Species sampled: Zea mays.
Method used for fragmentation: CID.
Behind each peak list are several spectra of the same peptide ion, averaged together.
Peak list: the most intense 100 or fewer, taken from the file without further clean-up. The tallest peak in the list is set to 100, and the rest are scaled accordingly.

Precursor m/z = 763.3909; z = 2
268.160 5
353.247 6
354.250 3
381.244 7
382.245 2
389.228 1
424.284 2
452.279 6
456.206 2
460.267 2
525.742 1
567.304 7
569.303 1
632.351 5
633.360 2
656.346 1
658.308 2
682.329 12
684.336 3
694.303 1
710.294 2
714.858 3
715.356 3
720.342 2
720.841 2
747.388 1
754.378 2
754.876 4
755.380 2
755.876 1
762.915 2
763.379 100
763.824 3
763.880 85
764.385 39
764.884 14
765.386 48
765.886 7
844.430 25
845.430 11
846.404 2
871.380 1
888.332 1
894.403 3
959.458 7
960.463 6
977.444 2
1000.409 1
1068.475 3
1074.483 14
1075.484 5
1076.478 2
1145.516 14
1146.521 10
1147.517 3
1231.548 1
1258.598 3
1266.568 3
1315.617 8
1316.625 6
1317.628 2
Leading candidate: PLGLADDPDTAAELK
ID confidence: 0.99
Also possible: none close
Mods: none | Calculated monoisotopic mass: 1524.7672 Da | Intensity explained: 85% | Order not shown by the fragments: T10-A11, L14-K15
Fragment ions: 268.160 b(3), 353.247 a(4), 354.250 a(4) iso1, 381.244 b(4), 382.245 b(4) iso1, 389.228 y(3), 424.284 a(5), 452.279 b(5), 456.206 internal PDTAA, 460.267 y(4), 567.304 b(6), 632.351 y(6), 633.360 y(6) iso1, 658.308 y(13)(2+), 682.329 b(7), 714.858 y(14)(2+), 715.356 y(14)(2+) iso1, 747.388 y(7), 754.378 prec-H2O(2+), 754.876 prec-NH3(2+), 755.380 prec-NH3(2+) iso1, 755.876 prec-NH3(2+) iso2, 763.379 prec(2+), 763.880 prec(2+) iso1, 764.385 prec(2+) iso2, 764.884 prec(2+) iso3, 844.430 y(8), 845.430 y(8) iso1, 894.403 b(9), 959.458 y(9), 960.463 y(9) iso1, 977.444 b(10)-H2O, 1074.483 y(10), 1075.484 y(10) iso1, 1076.478 y(10) iso2, 1145.516 y(11), 1146.521 y(11) iso1, 1147.517 y(11) iso2, 1258.598 y(12), 1266.568 b(13), 1315.617 y(13), 1316.625 y(13) iso1, 1317.628 y(13) iso2